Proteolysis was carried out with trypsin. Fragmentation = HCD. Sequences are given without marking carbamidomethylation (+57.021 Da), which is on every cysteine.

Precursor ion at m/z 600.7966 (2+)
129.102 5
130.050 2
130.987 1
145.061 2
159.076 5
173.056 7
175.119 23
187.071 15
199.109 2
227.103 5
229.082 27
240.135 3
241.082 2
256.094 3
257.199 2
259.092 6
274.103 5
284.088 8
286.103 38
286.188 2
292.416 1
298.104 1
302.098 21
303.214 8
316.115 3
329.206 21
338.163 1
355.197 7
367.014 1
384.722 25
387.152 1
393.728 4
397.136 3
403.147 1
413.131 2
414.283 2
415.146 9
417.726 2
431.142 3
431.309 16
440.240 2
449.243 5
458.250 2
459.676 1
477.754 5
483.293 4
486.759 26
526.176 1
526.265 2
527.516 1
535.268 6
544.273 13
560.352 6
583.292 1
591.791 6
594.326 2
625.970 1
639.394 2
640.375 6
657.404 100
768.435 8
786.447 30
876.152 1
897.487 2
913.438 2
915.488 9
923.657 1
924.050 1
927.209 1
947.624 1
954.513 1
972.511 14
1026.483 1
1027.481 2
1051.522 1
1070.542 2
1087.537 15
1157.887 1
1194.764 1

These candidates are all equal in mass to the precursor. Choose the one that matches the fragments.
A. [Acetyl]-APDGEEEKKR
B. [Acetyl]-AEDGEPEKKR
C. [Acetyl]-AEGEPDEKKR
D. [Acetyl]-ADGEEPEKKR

D, namely [Acetyl]-ADGEEPEKKR. Tally of matched b and y ions: 7 for A, 12 for B, 7 for C and 18 for D.

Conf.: very strong
Ions assigned: 145.061 = int(DG-CO); 159.076 = int(GE-CO); 173.056 = int(DG); 175.119 = y1; 187.071 = int(GE); 199.109 = int(EP-CO); 227.103 = int(EP); 229.082 = b2; 241.082 = int(EE-H2O); 257.199 = int(KK); 259.092 = int(EE); 284.088 = int(DGE-H2O); 286.103 = b3; 286.188 = y2-NH3; 298.104 = int(GEE-H2O); 302.098 = int(DGE); 303.214 = y2; 316.115 = int(GEE); 329.206 = y5++; 355.197 = int(PEK); 384.722 = y6-H2O++; 387.152 = a4; 393.728 = y6++; 397.136 = b4-H2O; 414.283 = y3-NH3; 415.146 = b4; 431.142 = int(DGEE); 431.309 = y3; 449.243 = y7-H2O++; 458.250 = y7++; 477.754 = y8-H2O++; 483.293 = int(PEKK); 486.759 = y8++; 526.176 = b5-H2O; 535.268 = y9-H2O++; 544.273 = y9++; 560.352 = y4; 591.791 = prec-H2O++; 639.394 = y5-H2O; 640.375 = y5-NH3; 657.404 = y5; 768.435 = y6-H2O; 786.447 = y6; 897.487 = y7-H2O; 915.488 = y7; 972.511 = y8; 1026.483 = b9; 1087.537 = y9